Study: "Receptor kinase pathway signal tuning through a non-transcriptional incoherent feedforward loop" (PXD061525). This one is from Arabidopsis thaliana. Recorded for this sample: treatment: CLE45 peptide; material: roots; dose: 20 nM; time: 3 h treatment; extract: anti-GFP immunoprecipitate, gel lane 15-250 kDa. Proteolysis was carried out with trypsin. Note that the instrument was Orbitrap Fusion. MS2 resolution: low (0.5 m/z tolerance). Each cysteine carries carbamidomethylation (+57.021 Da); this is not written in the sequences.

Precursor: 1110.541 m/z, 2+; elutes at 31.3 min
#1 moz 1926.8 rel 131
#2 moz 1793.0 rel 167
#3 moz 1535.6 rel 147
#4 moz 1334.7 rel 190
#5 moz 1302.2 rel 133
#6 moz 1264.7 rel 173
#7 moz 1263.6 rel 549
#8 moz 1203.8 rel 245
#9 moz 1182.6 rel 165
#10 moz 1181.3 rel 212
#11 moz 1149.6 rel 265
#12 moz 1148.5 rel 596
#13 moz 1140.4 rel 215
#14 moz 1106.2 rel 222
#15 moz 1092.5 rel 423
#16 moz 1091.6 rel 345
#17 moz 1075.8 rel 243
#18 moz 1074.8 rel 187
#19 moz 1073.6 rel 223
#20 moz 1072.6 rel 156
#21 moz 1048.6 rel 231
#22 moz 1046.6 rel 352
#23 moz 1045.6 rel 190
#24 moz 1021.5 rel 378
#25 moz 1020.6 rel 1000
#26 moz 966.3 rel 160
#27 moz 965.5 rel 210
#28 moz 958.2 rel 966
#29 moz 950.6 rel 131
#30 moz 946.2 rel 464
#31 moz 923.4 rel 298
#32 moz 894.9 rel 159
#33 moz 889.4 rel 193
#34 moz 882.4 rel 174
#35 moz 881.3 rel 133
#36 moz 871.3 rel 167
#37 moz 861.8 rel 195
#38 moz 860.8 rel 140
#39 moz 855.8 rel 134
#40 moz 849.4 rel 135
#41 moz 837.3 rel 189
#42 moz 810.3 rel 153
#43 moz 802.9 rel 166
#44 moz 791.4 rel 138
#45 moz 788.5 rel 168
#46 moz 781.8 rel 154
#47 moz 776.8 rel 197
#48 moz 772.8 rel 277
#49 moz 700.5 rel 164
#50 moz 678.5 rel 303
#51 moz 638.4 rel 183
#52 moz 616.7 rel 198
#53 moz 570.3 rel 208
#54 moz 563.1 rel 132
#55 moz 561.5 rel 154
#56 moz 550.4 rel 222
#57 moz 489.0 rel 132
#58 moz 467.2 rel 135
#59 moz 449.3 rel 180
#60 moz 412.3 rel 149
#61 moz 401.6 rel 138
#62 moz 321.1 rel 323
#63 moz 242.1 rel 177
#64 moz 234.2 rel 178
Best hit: LQSVGISSGGADGAPSSAQTGGTSK (confident)
Chemical formula: C89H150N28O38; Calculated mass: 2219.0666 Da; Intensity explained: 40%; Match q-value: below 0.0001
Peak annotations: y2 = 234.2 | y5 = 449.3 | y6 = 550.4 | y7 = 678.5 | y10 = 923.4 | y11 = 1020.6 | y12 = 1091.6 | y13 = 1148.5 | y14 = 1263.6 | y15 = 1334.7 | y18 = 1535.6 | y21 = 1793.0 | b2 = 242.1 | b12 = 1072.6 | y12-H2O = 1073.6 | b5-H2O = 467.2 | b14-H2O = 1182.6 | a6 = 570.3 | y11 iso1 = 1021.5 | y13 iso1 = 1149.6 | y14 iso1 = 1264.7